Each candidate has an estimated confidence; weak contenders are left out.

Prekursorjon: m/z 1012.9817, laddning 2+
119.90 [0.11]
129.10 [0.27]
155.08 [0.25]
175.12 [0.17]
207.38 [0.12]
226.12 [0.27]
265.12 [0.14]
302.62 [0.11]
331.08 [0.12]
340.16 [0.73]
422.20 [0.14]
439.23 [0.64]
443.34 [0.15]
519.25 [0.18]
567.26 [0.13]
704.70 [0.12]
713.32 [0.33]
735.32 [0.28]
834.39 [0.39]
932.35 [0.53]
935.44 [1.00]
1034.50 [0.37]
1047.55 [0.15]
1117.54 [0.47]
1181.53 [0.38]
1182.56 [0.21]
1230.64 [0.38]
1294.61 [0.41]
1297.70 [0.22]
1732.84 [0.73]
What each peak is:
int PG: 155.08
y1: 175.12
int PGA: 226.12
a2: 265.12
int PGAN: 340.16
int PGANV: 439.23
y4: 519.25
b7-H2O: 713.32
y6: 735.32
y7: 834.39
y8: 935.44
y9: 1034.50
y10-CH4SO: 1117.54
y10: 1181.53
y11: 1294.61
y16: 1732.84
Proposed peptides:
* EYPGANVLM[+15.9949]VTVTDQESR: confident
Mods: oxidation on M9
Molecular formula: C85H137N23O32S
Cleavages seen: 9 of 17
From protein: Amine oxidase domain-containing protein (BRADI_3g20677v3, A0A0Q3I6A4)
Position in protein: 352-369
Organism: Brachypodium distachyon
Neutral mass: 2023.949 Da

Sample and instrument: The sample originates from Brachypodium distachyon. Sample details: material: leaf; health: healthy; extract: co-immunoprecipitation eluate, in-gel trypsin digest. Proteins were proteolysed with trypsin. The peptides were measured on Q Exactive HF. Note that fragments of known charge are reported as if singly charged.